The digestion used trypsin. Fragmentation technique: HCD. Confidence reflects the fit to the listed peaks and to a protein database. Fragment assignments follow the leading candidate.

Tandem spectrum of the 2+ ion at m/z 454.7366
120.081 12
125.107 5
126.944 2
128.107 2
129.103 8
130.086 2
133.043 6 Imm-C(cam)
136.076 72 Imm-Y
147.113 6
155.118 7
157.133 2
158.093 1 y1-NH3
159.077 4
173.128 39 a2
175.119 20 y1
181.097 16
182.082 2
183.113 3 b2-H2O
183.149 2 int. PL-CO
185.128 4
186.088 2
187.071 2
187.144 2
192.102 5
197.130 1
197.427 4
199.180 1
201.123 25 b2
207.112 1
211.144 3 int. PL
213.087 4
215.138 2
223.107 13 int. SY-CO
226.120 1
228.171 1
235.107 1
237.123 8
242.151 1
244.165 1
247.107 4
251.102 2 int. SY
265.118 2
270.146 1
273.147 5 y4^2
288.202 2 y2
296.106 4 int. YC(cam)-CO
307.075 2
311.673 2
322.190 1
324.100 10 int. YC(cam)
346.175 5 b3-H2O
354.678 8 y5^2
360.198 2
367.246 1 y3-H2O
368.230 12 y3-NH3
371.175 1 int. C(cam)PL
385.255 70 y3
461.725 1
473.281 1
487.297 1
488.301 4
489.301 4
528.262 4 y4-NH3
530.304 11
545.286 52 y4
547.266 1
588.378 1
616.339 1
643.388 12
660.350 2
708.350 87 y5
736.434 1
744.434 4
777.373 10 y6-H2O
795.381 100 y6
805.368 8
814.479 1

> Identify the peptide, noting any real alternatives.
LSYC(cam)PLR (confidence 0.99)